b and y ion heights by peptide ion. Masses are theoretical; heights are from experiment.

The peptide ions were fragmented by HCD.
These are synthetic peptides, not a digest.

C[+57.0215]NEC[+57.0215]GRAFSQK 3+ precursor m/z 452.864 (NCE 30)
147.113 51 y1
275.081 26 b2
275.171 7 y2
362.203 29 y3
368.709 3 y6 2+
397.219 76 y7 2+
404.123 16 b3
424.661 3 b7 2+
477.235 83 y8 2+
509.272 11 y4
541.756 100 y9 2+
580.309 13 y5
598.777 86 y10 2+
793.432 12 y7
848.314 3 b7
953.462 8 y8
1082.414 4 b9

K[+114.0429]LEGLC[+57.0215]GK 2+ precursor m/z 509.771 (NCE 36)
147.113 11 y1
204.134 31 y2
356.229 8 b2
364.165 72 y3
477.249 11 y4
485.272 9 b3
534.270 54 y5
542.293 3 b4
655.377 5 b5
663.313 100 y6
776.397 52 y7
815.408 2 b6

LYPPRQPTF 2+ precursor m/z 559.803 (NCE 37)
166.086 8 y1
267.134 2 y2
277.155 6 b2
364.187 4 y3
373.203 7 y6 2+
421.730 58 y7 2+
492.245 1 y4
648.346 11 y5
745.399 100 y6
842.452 97 y7
1005.515 1 y8

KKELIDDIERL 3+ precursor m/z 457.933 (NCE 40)
129.102 24 b2 2+
132.102 5 y1
250.166 2 b4 2+
257.197 10 b2
265.668 2 y4 2+
288.203 28 y2
386.240 6 b3
417.246 100 y3
499.324 16 b4
530.330 58 y4
612.408 3 b5
645.357 43 y5
727.435 1 b6
760.384 50 y6
842.462 3 b7
873.468 2 y7